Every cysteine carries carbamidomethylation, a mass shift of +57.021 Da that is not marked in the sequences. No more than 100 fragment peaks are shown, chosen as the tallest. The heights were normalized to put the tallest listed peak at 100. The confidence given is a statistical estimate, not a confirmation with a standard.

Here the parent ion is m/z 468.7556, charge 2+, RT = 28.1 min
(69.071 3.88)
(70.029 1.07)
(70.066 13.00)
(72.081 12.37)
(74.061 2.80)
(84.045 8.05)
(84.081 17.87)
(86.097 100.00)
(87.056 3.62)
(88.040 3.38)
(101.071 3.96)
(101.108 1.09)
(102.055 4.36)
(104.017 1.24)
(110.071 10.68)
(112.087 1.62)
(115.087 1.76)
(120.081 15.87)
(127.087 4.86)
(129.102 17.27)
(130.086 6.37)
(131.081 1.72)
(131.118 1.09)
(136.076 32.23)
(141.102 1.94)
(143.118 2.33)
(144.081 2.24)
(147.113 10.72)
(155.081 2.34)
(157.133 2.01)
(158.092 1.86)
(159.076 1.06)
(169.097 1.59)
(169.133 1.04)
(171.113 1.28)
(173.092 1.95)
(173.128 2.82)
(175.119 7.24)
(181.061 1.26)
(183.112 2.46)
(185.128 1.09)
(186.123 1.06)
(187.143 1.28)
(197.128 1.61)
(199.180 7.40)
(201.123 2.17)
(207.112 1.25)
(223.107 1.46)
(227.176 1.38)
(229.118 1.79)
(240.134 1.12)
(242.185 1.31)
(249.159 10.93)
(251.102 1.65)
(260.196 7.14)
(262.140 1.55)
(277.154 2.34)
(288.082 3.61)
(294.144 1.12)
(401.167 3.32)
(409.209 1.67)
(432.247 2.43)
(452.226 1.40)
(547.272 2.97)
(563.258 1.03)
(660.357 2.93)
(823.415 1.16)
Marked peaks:
147.113: y1 +K
260.196: y2 +L
432.247: y4 +GD
547.272: y5 +D
660.357: y6 +I
823.415: y7 +Y
277.154: b2 +IY
129.102: y1-18
130.086: y1-17
242.185: y2-18
249.159: a2
201.123: internal ID-28
229.118: internal ID
288.082: internal DGD
401.167: internal IDGD
84.081: imm(K-17)
86.097: imm(L/I)
88.040: imm(D)
101.108: imm(K)
136.076: imm(Y)
Match: IYIDGDLK - firm, 99%
PTMs: none | Monoisotopic mass: 935.4964 Da | Precursor error: +0.3 ppm | Matched intensity: 60% | Backbone bonds with an ion: 6 of 7 | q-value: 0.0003 | Neutral mass: 935.497 Da

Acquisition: The protein sample was treated with trypsin for digestion. The technique used to fragment the peptides was HCD.